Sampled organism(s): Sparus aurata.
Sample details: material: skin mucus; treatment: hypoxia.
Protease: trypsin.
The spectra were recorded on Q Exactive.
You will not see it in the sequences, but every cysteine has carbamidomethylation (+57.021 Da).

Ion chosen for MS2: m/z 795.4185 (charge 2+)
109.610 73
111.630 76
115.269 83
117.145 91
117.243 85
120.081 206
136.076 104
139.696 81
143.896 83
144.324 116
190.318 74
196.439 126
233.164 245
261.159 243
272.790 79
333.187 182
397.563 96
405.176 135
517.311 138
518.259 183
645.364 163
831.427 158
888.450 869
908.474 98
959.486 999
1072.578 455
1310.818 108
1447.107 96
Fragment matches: 120.08 (imm. F); 233.16 (a2); 261.16 (b2); 333.19 (y3); 405.18 (int. FEQ); 517.31 (y5); 518.26 (b4); 645.36 (y6); 831.43 (y8); 888.45 (y9); 959.49 (y10); 1072.58 (y11)
Call: LFEQLAGADQAISAR
Confidence: secure, 99%
Alternative assignments: none close
Modified residues: none; Elemental formula: C69H112N20O23; Calculated monoisotopic mass: 1588.8209 Da; Precursor mass error: +1.0 ppm; Explained intensity: 73%; Bond coverage: 8 of 14; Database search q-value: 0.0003; Source protein: Calpain 9 (CAPN9, A0A671TLG5); Order not shown by the fragments: L1-F2, E3-Q4, A8-D9, A11-I12, S13-R15